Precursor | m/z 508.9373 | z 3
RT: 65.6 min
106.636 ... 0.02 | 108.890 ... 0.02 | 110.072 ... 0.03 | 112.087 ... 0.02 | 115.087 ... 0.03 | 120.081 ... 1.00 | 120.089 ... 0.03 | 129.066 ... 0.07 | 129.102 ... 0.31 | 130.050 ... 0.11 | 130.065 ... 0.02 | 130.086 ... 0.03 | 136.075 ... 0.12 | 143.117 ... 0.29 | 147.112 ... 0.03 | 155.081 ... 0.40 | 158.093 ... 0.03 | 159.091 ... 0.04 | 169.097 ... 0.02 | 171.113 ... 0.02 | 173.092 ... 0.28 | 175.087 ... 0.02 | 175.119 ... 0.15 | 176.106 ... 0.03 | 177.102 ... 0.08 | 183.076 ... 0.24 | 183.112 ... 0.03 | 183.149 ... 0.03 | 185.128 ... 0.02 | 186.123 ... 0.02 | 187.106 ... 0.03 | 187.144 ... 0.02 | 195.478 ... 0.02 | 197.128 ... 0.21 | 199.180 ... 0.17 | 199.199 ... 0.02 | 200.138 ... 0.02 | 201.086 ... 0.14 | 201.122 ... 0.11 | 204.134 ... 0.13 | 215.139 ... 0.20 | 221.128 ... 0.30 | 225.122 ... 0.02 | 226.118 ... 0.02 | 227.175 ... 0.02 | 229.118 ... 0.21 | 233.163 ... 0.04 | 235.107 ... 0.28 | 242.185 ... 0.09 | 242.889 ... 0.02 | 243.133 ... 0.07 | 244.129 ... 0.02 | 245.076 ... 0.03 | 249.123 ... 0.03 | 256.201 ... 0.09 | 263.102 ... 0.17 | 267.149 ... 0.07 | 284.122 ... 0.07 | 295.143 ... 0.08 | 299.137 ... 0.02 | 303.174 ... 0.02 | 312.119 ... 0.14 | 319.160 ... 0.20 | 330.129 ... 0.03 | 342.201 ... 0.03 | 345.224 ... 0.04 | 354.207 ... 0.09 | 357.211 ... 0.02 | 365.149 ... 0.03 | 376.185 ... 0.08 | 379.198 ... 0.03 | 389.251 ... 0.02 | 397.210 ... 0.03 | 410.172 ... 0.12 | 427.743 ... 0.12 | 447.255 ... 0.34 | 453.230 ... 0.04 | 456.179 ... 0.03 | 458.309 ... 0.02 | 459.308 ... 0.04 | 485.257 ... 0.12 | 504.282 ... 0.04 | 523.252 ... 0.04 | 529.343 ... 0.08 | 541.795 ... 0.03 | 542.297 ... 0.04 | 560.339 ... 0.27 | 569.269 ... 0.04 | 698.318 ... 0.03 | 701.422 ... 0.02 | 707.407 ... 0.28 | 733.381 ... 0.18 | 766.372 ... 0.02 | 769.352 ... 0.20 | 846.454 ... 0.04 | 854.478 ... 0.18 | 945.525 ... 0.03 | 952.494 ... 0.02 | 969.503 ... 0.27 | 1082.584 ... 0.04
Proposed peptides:
1) EAEIIDFFLKD(cam)K [65%]
Fragment annotation:
- F immonium, 120.081
- y1-H2O, 129.102
- y1-NH3, 130.086
- y1, 147.112
- a2, 173.092
- b2-H2O, 183.076
- b2, 201.086
- b3-H2O, 312.119
- y2, 319.160
- b3, 330.129
- internal IID, 342.201
- y5^2, 354.207
- internal IDF, 376.185
- internal FLK, 389.251
- internal DFF, 410.172
- y6^2, 427.743
- y3, 447.255
- y7^2, 485.257
- internal IDFF, 523.252
- y8^2, 541.795
- y8^2 M+1, 542.297
- y4, 560.339
- y5, 707.407
- y6, 854.478
- y7, 969.503
- y8, 1082.584

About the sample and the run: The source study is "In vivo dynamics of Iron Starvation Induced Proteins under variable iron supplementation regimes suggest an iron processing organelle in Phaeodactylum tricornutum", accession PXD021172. organism=Phaeodactylum tricornutum. The sample: material: cells. Proteolysis was carried out with trypsin. Acquisition was done on Q Exactive Plus.